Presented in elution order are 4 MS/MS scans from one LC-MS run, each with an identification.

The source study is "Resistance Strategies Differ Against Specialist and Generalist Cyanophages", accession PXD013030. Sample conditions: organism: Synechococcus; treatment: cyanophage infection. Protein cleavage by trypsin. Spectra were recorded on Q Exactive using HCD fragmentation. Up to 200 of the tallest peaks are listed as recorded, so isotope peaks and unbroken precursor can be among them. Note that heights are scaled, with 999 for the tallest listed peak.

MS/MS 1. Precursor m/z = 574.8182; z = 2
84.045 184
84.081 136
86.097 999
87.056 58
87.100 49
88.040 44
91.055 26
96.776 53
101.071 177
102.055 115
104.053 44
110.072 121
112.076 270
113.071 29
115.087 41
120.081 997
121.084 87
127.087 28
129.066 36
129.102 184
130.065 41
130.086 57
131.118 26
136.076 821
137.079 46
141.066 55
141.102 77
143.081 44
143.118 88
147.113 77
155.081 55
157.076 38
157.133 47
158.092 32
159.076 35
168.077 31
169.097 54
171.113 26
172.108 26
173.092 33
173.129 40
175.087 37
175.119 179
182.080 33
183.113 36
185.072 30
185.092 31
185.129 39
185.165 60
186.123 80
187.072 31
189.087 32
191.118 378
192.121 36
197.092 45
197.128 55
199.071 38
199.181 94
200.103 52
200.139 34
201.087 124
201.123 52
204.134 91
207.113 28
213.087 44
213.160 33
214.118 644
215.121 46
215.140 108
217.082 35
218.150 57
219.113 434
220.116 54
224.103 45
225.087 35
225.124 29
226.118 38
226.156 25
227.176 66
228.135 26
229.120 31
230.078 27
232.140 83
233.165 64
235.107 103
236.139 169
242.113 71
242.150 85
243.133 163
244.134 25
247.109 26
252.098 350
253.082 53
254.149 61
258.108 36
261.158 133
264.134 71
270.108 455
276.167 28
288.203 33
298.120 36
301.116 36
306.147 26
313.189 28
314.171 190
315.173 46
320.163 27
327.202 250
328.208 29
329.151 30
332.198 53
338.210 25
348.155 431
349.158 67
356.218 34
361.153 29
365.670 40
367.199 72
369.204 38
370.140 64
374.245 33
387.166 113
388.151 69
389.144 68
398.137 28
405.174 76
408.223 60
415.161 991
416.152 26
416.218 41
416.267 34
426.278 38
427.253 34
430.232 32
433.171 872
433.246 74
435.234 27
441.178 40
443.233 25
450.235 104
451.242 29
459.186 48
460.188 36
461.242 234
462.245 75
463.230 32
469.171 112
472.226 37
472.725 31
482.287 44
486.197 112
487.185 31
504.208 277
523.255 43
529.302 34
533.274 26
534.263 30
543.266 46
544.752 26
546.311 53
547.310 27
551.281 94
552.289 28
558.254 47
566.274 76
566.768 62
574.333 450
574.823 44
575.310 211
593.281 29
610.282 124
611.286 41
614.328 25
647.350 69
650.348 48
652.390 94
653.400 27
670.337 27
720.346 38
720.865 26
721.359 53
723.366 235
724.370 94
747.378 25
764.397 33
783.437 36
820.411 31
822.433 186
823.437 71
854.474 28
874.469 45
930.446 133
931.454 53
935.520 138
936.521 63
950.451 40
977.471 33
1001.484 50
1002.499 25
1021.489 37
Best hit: GK(fo)LVLSDFNK
Probability: 90%
Molecular formula: C52H85N13O16
Observed mass: 1147.622 Da
Order not shown by the fragments: none
Explained peaks: 84.081 (imm(K-17)), 86.097 (imm(L/I)), 87.056 (imm(N)), 87.100 (imm(L/I) iso1), 88.040 (imm(D)), 120.081 (imm(F)), 121.084 (imm(F) iso1), 129.102 (y(1)-18), 130.086 (y(1)-17), 147.113 (y(1)), 186.123 (a(2)), 197.092 (b(2)-17), 214.118 (b(2)), 215.121 (b(2) iso1), 261.158 (y(2)), 327.202 (b(3)), 328.208 (b(3) iso1), 408.223 (y(3)), 523.255 (y(4)), 546.311 (y(9)^2), 574.823 (precursor^2), 610.282 (y(5)), 611.286 (y(5) iso1), 723.366 (y(6)), 724.370 (y(6) iso1), 822.433 (y(7)), 823.437 (y(7) iso1), 935.520 (y(8)), 936.521 (y(8) iso1)

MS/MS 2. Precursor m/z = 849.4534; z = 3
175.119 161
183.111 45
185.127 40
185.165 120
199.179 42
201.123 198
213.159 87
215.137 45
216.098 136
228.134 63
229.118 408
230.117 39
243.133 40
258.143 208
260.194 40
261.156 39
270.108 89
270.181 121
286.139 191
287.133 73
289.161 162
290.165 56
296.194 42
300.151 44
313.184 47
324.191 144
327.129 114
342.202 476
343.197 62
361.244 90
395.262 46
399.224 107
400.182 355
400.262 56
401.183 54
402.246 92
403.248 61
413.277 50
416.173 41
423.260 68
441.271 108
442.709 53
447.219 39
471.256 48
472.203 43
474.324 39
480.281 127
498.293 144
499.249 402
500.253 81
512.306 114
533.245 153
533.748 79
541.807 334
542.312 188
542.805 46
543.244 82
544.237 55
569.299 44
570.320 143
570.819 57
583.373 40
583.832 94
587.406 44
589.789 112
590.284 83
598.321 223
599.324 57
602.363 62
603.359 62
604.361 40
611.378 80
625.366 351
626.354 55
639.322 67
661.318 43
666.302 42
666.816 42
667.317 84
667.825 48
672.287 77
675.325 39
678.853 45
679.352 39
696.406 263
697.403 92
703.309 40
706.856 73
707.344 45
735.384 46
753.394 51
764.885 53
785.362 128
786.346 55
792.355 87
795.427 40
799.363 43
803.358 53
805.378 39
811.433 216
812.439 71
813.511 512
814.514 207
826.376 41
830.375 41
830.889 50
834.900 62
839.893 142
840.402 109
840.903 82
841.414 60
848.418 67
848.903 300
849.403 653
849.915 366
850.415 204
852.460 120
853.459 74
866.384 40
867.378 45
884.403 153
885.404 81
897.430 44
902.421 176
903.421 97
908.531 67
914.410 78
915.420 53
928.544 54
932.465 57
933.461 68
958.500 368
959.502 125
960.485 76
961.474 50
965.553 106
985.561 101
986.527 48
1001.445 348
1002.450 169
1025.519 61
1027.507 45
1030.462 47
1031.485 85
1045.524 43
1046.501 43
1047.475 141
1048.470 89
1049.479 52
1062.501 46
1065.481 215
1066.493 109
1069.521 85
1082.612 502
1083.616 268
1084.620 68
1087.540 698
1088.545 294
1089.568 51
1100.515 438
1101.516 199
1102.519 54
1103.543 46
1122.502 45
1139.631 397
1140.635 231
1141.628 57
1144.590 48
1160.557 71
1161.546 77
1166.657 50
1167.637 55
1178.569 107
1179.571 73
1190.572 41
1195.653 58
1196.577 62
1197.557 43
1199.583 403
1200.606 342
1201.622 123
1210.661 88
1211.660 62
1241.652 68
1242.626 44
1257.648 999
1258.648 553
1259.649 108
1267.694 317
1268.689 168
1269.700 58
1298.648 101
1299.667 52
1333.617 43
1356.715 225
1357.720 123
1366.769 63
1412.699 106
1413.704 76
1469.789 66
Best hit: TNAEQTGTVYLVGAGPGDPELLTLK with an M+2 precursor
Probability: 90%
Molecular formula: C112H182N28O39
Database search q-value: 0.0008
Observed mass: 2545.338 Da (M+2 peak)
Order not shown by the fragments: T1-N2, T6-T8, P19-E20, L24-K25
Explained peaks: 216.098 (b(2)), 228.134 (int(VGA)), 258.143 (int(GTV)), 260.194 (y(2)), 270.108 (b(3)-17), 270.181 (int(LVG)), 287.133 (b(3)), 327.129 (int(GPGD)), 361.244 (y(3)), 416.173 (b(4)), 474.324 (y(4)), 541.807 (y(10)^2), 542.312 (y(10)^2 iso1), 544.237 (b(5)), 570.320 (y(11)^2), 570.819 (y(11)^2 iso1), 587.406 (y(5)), 803.358 (b(8)), 813.511 (y(7)), 814.514 (y(7) iso1), 884.403 (b(9)-18), 885.404 (b(9)-18 iso1), 902.421 (b(9)), 903.421 (b(9) iso1), 928.544 (y(8)), 985.561 (y(9)), 1047.475 (b(10)-18), 1048.470 (b(10)-18 iso1), 1049.479 (b(10)-18 iso2), 1065.481 (b(10)), 1066.493 (b(10) iso1), 1082.612 (y(10)), 1083.616 (y(10) iso1), 1084.620 (y(10) iso2), 1139.631 (y(11)), 1140.635 (y(11) iso1), 1160.557 (b(11)-18), 1161.546 (b(11)-17), 1178.569 (b(11)), 1179.571 (b(11) iso1), 1210.661 (y(12)), 1211.660 (y(12) iso1), 1267.694 (y(13)), 1268.689 (y(13) iso1), 1269.700 (y(13) iso2), 1366.769 (y(14))

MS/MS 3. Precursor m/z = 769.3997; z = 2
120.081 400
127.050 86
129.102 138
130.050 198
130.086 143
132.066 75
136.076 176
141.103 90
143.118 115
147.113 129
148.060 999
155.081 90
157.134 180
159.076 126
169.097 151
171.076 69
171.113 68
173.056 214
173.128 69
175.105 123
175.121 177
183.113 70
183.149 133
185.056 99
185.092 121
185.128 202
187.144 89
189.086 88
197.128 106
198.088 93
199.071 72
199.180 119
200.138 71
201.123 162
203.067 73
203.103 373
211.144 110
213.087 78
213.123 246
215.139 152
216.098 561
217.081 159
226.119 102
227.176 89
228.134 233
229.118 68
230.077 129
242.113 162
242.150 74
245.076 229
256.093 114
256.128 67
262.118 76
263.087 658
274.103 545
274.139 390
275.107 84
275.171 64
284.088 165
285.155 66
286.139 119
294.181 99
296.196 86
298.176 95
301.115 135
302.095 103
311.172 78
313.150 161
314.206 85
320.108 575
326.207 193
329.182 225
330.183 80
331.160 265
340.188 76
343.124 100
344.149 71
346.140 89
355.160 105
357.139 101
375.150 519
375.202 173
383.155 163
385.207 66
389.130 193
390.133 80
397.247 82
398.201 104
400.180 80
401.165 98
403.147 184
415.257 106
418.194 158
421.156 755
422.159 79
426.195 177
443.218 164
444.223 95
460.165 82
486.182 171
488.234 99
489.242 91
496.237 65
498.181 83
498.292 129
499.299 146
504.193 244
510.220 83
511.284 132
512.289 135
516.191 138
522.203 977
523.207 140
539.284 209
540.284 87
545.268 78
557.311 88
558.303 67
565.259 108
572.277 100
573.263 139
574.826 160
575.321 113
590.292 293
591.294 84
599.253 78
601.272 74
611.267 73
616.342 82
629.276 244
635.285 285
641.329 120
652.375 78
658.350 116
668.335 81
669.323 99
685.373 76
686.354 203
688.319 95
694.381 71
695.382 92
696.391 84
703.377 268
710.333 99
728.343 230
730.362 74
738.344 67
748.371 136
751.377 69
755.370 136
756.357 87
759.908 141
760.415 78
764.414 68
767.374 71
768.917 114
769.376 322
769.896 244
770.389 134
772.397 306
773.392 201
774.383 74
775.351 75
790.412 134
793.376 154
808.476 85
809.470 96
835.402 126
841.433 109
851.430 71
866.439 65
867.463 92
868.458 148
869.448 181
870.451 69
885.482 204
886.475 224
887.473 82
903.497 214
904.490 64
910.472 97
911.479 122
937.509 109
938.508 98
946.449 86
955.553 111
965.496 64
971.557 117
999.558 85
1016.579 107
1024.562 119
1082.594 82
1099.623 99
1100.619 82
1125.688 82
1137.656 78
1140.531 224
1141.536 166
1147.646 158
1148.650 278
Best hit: TNLNFLSLITTGDE
Probability: 90%
Molecular formula: C67H108N16O25
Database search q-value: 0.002
Observed mass: 1536.785 Da
Peptide ends: one end was not made by the enzyme
Order not shown by the fragments: T1-N2, N4-F5
Explained peaks: 120.081 (imm(F)), 130.050 (y(1)-18), 148.060 (y(1)), 159.076 (int(TG)), 173.056 (int(GD)), 173.128 (int(LS-28)), 183.113 (int(LS-18)), 185.092 (int(TT-18)), 187.144 (int(IT-28)), 197.128 (int(IT-18)), 198.088 (b(2)-18), 199.071 (b(2)-17), 199.180 (int(LI-28)), 200.138 (int(NL-28)), 201.123 (int(LS)), 203.103 (int(TT)), 215.139 (int(IT)), 216.098 (b(2)), 227.176 (int(LI)), 228.134 (int(NL)), 245.076 (y(2)-18), 256.093 (int(TGD-18)), 262.118 (int(NF)), 263.087 (y(2)), 274.103 (int(TGD)), 275.107 (int(TGD) iso1), 296.196 (int(LSL-18)), 302.095 (y(3)-18), 311.172 (b(3)-18), 314.206 (int(LSL)), 320.108 (y(3)), 329.182 (b(3)), 330.183 (b(3) iso1), 375.150 (int(TTGD)), 375.202 (int(LNF)), 403.147 (y(4)-18), 415.257 (int(SLIT)), 421.156 (y(4)), 422.159 (y(4) iso1), 426.195 (b(4)-17), 489.242 (int(NLNF)), 504.193 (y(5)-18), 522.203 (y(5)), 523.207 (y(5) iso1), 572.277 (b(5)-18), 573.263 (b(5)-17), 590.292 (b(5)), 591.294 (b(5) iso1), 635.285 (y(6)), 686.354 (b(6)-17), 703.377 (b(6)), 730.362 (y(7)-18), 748.371 (y(7)), 772.397 (b(7)-18), 790.412 (b(7)), 835.402 (y(8)), 885.482 (b(8)-18), 903.497 (b(8)), 999.558 (b(9)-17), 1016.579 (b(9)), 1099.623 (b(10)-18), 1100.619 (b(10)-18 iso1)

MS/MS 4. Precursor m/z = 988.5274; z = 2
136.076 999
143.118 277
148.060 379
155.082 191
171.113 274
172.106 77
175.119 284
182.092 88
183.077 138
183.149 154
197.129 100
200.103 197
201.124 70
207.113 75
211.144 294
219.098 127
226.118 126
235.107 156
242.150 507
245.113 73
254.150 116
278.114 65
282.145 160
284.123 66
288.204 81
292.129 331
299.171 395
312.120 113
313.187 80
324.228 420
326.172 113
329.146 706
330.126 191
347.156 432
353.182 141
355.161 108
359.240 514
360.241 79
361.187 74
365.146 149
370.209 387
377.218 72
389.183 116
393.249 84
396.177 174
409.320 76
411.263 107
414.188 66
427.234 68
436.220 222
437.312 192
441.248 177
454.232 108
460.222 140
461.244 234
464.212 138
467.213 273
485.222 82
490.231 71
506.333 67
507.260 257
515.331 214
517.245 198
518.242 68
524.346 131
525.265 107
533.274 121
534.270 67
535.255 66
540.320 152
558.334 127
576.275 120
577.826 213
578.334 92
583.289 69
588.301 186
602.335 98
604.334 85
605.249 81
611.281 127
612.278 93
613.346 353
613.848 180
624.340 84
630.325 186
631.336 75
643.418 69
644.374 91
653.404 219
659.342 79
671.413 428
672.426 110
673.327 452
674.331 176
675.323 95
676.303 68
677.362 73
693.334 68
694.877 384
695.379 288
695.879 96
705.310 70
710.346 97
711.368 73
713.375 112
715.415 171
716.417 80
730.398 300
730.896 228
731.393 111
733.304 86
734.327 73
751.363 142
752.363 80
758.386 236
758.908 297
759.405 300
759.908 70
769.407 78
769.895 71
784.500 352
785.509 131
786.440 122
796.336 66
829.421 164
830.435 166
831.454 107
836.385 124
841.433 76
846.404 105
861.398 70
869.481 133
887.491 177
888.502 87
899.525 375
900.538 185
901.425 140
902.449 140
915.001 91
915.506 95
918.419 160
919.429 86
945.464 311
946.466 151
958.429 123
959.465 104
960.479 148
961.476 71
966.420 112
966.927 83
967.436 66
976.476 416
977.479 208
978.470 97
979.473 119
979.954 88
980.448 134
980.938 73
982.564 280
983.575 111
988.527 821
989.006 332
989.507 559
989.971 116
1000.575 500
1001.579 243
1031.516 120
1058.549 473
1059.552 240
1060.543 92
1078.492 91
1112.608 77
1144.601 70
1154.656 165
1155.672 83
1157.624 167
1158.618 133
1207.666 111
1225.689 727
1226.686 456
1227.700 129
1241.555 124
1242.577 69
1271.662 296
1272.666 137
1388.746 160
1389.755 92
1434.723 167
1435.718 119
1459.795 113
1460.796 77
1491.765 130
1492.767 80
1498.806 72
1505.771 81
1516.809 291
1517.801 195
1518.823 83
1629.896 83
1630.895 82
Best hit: LPILSFIDTPGAYAGLQAE
Probability: 98%
Molecular formula: C92H142N20O28
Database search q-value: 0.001
Observed mass: 1975.040 Da
Peptide ends: one end was not made by the enzyme
Order not shown by the fragments: L1-P2, P10-G11
Explained peaks: 136.076 (imm(Y)), 148.060 (y(1)), 183.149 (a(2)), 211.144 (b(2)), 219.098 (y(2)), 226.118 (int(PGA)), 242.150 (int(AGL)), 292.129 (int(GAY)), 299.171 (int(GLQ)), 313.187 (int(LQA)), 324.228 (b(3)), 329.146 (y(3)-18), 330.126 (y(3)-17), 347.156 (y(3)), 370.209 (int(AGLQ)), 389.183 (int(PGAY)), 409.320 (a(4)), 411.263 (int(PILS)), 437.312 (b(4)), 460.222 (int(PGAYA)), 506.333 (b(5)-18), 517.245 (int(PGAYAG)), 524.346 (b(5)), 588.301 (y(6)), 643.418 (a(6)), 653.404 (b(6)-18), 671.413 (b(6)), 751.363 (y(7)), 752.363 (y(7) iso1), 784.500 (b(7)), 785.509 (b(7) iso1), 899.525 (b(8)), 976.476 (y(10)), 977.479 (y(10) iso1), 982.564 (b(9)-18), 983.575 (b(9)-18 iso1), 988.527 (precursor^2), 1000.575 (b(9)), 1001.579 (b(9) iso1), 1154.656 (b(11)), 1207.666 (b(12)-18), 1225.689 (b(12)), 1226.686 (b(12) iso1), 1227.700 (b(12) iso2), 1388.746 (b(13)), 1389.755 (b(13) iso1), 1459.795 (b(14)), 1460.796 (b(14) iso1), 1498.806 (b(15)-18), 1516.809 (b(15)), 1517.801 (b(15) iso1), 1629.896 (b(16)), 1630.895 (b(16) iso1)